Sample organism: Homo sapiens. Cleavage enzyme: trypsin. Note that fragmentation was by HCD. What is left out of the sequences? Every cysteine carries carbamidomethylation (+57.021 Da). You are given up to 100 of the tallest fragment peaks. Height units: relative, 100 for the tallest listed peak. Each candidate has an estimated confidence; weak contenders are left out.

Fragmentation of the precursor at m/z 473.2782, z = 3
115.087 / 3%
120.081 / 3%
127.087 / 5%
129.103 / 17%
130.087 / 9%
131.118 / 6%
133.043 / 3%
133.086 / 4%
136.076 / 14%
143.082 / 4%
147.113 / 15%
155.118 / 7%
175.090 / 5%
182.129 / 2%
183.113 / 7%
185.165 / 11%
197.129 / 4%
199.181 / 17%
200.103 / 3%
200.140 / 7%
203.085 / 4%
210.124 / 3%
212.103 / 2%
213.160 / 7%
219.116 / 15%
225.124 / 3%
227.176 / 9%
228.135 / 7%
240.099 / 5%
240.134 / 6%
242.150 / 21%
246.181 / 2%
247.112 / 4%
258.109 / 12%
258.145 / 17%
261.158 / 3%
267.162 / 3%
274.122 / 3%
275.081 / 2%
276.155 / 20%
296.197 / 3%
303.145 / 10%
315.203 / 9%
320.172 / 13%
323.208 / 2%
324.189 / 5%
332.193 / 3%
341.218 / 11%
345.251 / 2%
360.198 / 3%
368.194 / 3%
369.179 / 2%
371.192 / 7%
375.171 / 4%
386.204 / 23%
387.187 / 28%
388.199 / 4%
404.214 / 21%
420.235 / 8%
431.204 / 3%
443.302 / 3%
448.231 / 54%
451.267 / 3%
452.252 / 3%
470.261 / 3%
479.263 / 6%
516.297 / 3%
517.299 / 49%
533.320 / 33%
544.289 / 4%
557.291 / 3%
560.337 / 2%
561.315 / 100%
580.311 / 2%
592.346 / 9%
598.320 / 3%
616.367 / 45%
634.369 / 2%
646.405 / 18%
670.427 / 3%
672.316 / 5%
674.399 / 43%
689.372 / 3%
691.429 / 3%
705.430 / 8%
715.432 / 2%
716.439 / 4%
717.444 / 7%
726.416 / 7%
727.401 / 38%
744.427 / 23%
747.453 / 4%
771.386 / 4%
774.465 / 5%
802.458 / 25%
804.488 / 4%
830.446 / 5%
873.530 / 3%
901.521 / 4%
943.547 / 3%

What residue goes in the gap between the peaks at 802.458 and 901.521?
Between the peaks lies a gap of 99.063, matching valine (V), for which the residue mass is 99.068.

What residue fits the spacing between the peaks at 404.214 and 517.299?
Taking the difference yields 113.085, in agreement with leucine or isoleucine (L/I), residue mass 113.084.

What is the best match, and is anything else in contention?
YRQLLQVIQEK
Probability: 0.99

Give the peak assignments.
129.103 = y1-H2O; 130.087 = y1-NH3; 136.076 = imm Y; 147.113 = y1; 185.165 = internal VI-CO; 199.181 = internal LL-CO; 200.140 = internal QV-CO; 213.160 = internal VI; 227.176 = internal LL; 228.135 = internal QV; 240.099 = internal QE-H2O; 242.150 = internal QL; 258.109 = internal QE; 258.145 = y2-H2O; 276.155 = y2; 303.145 = b2-NH3; 320.172 = b2; 341.218 = internal LQV; 371.192 = internal IQE; 386.204 = y3-H2O; 387.187 = y3-NH3; 404.214 = y3; 420.235 = a3; 431.204 = b3-NH3; 448.231 = b3; 451.267 = b7²⁺; 470.261 = internal VIQE; 517.299 = y4; 533.320 = a4; 544.289 = b4-NH3; 561.315 = b4; 616.367 = y5; 646.405 = a5; 674.399 = b5; 726.416 = y6-H2O; 727.401 = y6-NH3; 744.427 = y6; 774.465 = a6; 802.458 = b6; 873.530 = a7; 901.521 = b7

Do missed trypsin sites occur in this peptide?
Yes: after R2 (1 in all).